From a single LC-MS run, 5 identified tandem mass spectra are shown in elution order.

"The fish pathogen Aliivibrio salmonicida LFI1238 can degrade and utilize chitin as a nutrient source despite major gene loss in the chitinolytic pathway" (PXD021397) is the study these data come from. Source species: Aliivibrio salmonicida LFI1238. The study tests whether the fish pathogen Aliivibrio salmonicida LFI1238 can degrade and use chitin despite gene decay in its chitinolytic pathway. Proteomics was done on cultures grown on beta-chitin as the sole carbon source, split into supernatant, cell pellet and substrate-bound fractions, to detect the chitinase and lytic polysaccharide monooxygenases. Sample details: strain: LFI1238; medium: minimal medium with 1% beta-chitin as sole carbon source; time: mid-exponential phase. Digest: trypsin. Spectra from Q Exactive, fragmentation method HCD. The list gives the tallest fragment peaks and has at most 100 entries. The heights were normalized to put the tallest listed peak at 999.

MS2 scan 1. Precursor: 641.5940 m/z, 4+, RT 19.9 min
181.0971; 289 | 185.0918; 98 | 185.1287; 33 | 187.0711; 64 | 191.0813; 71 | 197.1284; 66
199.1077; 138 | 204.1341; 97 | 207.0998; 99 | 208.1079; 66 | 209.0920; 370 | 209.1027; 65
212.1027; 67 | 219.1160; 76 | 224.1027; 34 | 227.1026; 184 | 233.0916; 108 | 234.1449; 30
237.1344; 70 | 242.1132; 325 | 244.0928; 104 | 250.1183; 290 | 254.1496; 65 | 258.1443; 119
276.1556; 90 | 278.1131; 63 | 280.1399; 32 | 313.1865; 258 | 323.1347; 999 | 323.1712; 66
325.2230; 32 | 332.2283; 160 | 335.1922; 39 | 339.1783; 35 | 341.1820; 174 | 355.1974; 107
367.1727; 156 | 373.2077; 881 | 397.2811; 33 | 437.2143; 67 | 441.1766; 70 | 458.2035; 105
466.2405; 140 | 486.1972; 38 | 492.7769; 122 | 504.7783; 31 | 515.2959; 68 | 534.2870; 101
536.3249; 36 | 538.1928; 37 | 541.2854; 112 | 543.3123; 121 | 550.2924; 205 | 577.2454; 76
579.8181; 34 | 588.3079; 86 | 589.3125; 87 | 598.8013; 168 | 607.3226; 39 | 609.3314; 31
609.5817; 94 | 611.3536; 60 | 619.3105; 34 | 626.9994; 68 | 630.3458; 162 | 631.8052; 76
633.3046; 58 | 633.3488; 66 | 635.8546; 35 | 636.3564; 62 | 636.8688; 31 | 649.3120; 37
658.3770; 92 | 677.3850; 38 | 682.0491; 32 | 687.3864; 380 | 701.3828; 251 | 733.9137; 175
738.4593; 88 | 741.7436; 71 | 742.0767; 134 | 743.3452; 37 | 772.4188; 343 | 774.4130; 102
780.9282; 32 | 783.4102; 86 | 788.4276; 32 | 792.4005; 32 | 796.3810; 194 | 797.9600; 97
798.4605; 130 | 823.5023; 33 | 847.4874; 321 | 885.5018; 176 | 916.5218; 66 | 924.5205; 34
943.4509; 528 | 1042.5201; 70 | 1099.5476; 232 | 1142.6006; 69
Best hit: EPNYSAAHVKPVKEQLAASGLPEK (99%)
Assigned peaks:
185.1287 → internal LA
197.1284 → internal PV
199.1077 → a2
209.0920 → b2-H2O
209.1027 → internal AH
212.1027 → internal PN
227.1026 → b2
237.1344 → internal HV
250.1183 → internal NY-CO
258.1443 → y2-H2O
276.1556 → y2
278.1131 → internal NY
280.1399 → internal AAH
313.1865 → internal QLA
323.1347 → b3-H2O
325.2230 → internal VKP
355.1974 → y3-H2O
367.1727 → internal SAAH
373.2077 → y3
486.1972 → b4-H2O
543.3123 → y5
609.3314 → y23++++
630.3458 → y6
635.8546 → y12++
658.3770 → y19+++
687.3864 → y20+++
701.3828 → y7
733.9137 → y14++
741.7436 → y21+++
742.0767 → y21+++ 13C
772.4188 → y8
797.9600 → y15++
798.4605 → y15++ 13C
847.4874 → y16++
885.5018 → y9
1142.6006 → y11
Apparently also in the isolation window: SPGVFFDSDKGK/2 at m/z 642.32, with b2 185.0918, y2 204.1341, b3 242.1132, y3 332.2283, b4 341.1820, y5 534.2870, y6 649.3120, y7 796.3810, y8 943.4509, y9 1042.5201, y10 1099.5476

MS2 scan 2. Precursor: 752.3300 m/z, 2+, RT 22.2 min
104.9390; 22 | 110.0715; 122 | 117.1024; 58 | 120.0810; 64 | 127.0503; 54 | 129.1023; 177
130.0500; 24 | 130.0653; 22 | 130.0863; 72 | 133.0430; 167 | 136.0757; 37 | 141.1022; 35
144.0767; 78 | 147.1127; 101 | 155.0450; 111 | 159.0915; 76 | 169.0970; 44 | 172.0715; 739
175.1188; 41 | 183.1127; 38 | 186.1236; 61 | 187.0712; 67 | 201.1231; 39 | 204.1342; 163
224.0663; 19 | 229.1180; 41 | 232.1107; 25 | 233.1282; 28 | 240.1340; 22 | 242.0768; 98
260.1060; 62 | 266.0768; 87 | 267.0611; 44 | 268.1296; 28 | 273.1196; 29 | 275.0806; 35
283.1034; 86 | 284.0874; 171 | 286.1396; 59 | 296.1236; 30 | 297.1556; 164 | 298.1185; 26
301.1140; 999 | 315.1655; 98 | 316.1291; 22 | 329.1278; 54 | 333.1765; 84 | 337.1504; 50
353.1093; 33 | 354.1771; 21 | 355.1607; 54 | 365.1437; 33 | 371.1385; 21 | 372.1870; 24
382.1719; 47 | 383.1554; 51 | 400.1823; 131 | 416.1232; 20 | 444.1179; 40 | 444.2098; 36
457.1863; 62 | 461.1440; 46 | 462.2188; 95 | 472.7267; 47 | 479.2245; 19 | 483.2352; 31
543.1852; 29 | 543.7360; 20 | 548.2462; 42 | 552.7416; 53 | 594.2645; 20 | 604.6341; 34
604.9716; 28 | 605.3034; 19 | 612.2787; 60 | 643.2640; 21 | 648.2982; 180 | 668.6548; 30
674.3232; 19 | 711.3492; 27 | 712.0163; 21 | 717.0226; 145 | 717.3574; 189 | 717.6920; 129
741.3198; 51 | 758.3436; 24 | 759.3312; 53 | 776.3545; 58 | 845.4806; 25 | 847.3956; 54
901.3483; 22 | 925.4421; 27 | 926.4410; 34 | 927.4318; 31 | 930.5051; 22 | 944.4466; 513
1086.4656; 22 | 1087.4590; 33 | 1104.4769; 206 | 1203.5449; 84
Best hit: NGEVC[Carbamidomethyl]PAQWEEGK (99%)
Assigned peaks:
129.1023 → y1-H2O
130.0863 → y1-NH3
133.0430 → C(cam) immonium
141.1022 → internal PA-CO
144.0767 → a2
147.1127 → y1
155.0450 → b2-NH3
159.0915 → W immonium
169.0970 → internal PA
172.0715 → b2
186.1236 → y2-H2O
187.0712 → internal GE
201.1231 → internal EV-CO
204.1342 → y2
229.1180 → internal EV
232.1107 → internal VC[Carbamidomethyl]-CO
260.1060 → internal VC[Carbamidomethyl]
268.1296 → internal GEV-H2O
273.1196 → a3
283.1034 → b3-H2O
284.0874 → b3-NH3
286.1396 → internal GEV
297.1556 → internal PAQ
298.1185 → internal WE-H2O
301.1140 → b3
315.1655 → y3-H2O
316.1291 → internal WE
329.1278 → internal C[Carbamidomethyl]PA
333.1765 → y3
372.1870 → a4
382.1719 → b4-H2O
383.1554 → b4-NH3
400.1823 → b4
444.2098 → y4-H2O
457.1863 → internal C[Carbamidomethyl]PAQ
462.2188 → y4
472.7267 → y8++
483.2352 → internal PAQW
543.1852 → b5-NH3
543.7360 → y9-H2O++
552.7416 → y9++
612.2787 → internal PAQWE
648.2982 → y5
741.3198 → internal PAQWEE
758.3436 → y6-H2O
759.3312 → y6-NH3
776.3545 → y6
847.3956 → y7
926.4410 → y8-H2O
944.4466 → y8
1086.4656 → y9-H2O
1087.4590 → y9-NH3
1104.4769 → y9
1203.5449 → y10

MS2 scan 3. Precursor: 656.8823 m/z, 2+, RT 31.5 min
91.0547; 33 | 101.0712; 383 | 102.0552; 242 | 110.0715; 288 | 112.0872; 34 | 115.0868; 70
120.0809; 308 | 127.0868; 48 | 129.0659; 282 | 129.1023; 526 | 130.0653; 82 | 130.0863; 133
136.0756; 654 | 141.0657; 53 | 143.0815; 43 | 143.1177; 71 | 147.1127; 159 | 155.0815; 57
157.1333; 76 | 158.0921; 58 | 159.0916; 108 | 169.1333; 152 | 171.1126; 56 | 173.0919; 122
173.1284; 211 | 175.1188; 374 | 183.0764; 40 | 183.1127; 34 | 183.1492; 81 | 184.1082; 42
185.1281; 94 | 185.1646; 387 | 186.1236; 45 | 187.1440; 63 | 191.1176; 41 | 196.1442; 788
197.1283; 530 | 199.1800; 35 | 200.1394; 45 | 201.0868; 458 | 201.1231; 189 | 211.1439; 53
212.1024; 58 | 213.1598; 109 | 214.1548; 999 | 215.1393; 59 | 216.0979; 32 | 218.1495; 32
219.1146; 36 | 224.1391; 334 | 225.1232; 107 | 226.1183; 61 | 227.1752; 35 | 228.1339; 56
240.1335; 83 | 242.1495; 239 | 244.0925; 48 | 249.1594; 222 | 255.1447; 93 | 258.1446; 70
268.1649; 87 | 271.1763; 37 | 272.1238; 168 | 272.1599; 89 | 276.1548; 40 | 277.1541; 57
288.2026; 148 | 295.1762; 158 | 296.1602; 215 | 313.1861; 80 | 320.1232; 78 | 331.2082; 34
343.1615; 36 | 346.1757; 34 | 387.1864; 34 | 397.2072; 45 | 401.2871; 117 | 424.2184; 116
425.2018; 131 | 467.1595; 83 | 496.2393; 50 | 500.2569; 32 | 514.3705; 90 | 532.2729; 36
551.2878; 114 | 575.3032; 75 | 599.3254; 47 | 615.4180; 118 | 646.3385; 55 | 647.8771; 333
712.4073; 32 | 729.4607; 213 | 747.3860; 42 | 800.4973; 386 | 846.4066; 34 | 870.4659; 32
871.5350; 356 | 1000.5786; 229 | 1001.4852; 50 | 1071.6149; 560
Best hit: QIAEAANTLIIR (99%)
Assigned peaks:
101.0712 → a1
102.0552 → E immonium
112.0872 → R-NH3 immonium
158.0921 → y1-NH3
175.1188 → y1
214.1548 → a2
224.1391 → b2-H2O
225.1232 → b2-NH3
242.1495 → b2
271.1763 → y2-NH3
272.1238 → internal AEA
288.2026 → y2
295.1762 → b3-H2O
296.1602 → b3-NH3
313.1861 → b3
343.1615 → internal AEAA
401.2871 → y3
424.2184 → b4-H2O
425.2018 → b4-NH3
496.2393 → b5-NH3
514.3705 → y4
615.4180 → y5
647.8771 → precursor-H2O++
729.4607 → y6
800.4973 → y7
871.5350 → y8
1000.5786 → y9
1071.6149 → y10
Apparently also in the isolation window: VIDGFM[Oxidation]VQGGGM[Oxidation]TAGLEEK/3 at m/z 657.65, with y1 147.1127, b2 213.1598, y2 276.1548, b5 532.2729, y5 575.3032, y6 646.3385, y7 747.3860

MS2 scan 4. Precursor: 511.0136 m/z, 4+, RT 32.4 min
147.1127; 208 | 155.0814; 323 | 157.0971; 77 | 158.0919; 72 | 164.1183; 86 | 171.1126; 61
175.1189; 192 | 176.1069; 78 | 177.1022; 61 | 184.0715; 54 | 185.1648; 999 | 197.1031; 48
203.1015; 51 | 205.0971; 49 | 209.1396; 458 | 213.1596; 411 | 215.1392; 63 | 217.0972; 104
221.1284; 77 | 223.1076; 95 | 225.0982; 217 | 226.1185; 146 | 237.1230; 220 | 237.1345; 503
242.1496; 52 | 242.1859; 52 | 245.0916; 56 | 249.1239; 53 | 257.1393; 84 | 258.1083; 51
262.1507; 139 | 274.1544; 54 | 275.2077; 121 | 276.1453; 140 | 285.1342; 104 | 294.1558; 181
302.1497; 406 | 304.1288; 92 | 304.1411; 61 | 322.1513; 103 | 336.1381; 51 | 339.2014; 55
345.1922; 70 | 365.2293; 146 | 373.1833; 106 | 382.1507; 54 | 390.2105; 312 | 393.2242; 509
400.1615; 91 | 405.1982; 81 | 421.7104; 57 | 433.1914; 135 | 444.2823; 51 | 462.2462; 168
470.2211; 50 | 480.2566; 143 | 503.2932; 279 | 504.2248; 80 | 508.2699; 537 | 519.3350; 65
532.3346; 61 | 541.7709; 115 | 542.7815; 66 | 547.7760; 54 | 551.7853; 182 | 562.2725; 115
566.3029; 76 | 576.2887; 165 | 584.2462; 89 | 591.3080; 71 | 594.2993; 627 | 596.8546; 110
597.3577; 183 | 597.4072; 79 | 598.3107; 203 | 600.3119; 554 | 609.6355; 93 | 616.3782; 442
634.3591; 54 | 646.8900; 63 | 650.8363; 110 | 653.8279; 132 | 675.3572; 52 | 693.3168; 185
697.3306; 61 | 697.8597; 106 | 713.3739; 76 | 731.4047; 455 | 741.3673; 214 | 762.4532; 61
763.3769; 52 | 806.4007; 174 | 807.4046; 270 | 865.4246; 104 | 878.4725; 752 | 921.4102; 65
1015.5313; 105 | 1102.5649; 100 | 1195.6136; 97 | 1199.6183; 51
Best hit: HVGVSNFTPSHFDLLQSR (99%)
Assigned peaks:
157.0971 → internal VG
158.0919 → y1-NH3
175.1189 → y1
197.1031 → internal SH-CO
209.1396 → a2
221.1284 → internal FT-CO
225.0982 → internal SH
237.1345 → b2
242.1496 → internal LQ
249.1239 → internal FT
257.1393 → internal HF-CO
262.1507 → y2
276.1453 → b3-H2O
285.1342 → internal HF
294.1558 → b3
304.1411 → internal PSH-H2O
322.1513 → internal PSH
365.2293 → a4
373.1833 → y3-NH3
390.2105 → y3
393.2242 → b4
400.1615 → internal HFD
421.7104 → b8++
462.2462 → b5-H2O
480.2566 → b5
503.2932 → y4
508.2699 → y8++
542.7815 → y9-H2O++
551.7853 → y9++
566.3029 → a6
576.2887 → b6-H2O
584.2462 → internal PSHFD
591.3080 → y10-H2O++
594.2993 → b6
600.3119 → y10++
616.3782 → y5
650.8363 → y11++
697.3306 → internal PSHFDL
713.3739 → a7
731.4047 → y6
741.3673 → b7
878.4725 → y7
1015.5313 → y8
1102.5649 → y9
1199.6183 → y10

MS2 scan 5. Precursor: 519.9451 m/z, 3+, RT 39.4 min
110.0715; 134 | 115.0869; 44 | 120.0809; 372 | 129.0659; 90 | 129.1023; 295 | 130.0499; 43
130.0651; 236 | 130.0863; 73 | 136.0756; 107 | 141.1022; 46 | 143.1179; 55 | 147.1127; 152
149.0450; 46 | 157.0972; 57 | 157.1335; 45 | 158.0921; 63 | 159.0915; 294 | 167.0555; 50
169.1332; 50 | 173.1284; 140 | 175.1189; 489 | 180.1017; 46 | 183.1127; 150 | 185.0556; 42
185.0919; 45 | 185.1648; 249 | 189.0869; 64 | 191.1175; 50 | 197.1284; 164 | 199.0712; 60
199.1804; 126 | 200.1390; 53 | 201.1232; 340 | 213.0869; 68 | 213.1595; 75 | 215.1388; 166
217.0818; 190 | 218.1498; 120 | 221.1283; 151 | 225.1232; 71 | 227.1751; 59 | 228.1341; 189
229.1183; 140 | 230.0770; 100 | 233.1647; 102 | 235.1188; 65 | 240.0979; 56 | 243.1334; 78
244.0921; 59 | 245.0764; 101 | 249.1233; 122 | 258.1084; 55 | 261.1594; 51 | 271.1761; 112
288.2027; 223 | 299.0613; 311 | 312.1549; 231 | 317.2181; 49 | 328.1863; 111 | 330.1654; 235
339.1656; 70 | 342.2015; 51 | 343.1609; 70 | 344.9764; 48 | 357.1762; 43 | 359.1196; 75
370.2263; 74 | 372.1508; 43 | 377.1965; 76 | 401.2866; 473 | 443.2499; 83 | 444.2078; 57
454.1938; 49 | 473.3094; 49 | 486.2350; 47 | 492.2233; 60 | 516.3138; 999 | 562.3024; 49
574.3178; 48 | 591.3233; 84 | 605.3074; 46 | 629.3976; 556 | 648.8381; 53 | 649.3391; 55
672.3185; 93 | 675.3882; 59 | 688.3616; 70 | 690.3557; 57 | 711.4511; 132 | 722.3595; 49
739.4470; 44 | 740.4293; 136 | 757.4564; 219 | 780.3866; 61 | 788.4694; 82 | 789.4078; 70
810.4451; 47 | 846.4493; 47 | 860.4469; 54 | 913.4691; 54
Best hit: ISELNDEQIDILR (90%)
Assigned peaks:
158.0921 → y1-NH3
173.1284 → a2
175.1189 → y1
183.1127 → b2-H2O
201.1232 → b2
271.1761 → y2-NH3
288.2027 → y2
312.1549 → b3-H2O
330.1654 → b3
339.1656 → internal ELN-H2O
342.2015 → internal IDI
343.1609 → internal LND
357.1762 → internal ELN
359.1196 → internal NDE
370.2263 → y6-H2O++
401.2866 → y3
443.2499 → b4
444.2078 → internal SELN
516.3138 → y4
629.3976 → y5
672.3185 → b6
739.4470 → y6-H2O
740.4293 → y6-NH3
757.4564 → y6